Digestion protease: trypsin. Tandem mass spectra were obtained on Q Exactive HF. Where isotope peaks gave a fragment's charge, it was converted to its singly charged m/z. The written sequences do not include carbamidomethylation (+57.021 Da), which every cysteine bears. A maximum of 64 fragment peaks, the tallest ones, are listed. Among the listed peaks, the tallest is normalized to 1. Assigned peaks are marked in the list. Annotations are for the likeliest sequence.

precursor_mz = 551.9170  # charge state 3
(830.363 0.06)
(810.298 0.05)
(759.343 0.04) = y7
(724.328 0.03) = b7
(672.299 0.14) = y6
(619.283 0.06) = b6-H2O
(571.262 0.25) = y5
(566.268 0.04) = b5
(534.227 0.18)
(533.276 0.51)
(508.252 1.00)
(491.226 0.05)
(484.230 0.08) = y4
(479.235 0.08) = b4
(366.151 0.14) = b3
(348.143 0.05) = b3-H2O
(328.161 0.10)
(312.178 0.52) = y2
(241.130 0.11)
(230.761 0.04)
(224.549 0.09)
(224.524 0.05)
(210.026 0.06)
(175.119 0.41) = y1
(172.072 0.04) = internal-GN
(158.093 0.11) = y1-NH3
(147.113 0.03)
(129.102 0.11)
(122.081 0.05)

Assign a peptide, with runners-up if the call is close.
{"NNHISASGNSTSGDHR": 0.99}

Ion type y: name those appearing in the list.
y1, y2, y4, y5, y6 and y7.

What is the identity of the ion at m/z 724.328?
mz=724.328; ion=b7; description=the first 7 residues (NNHISAS), charge 1+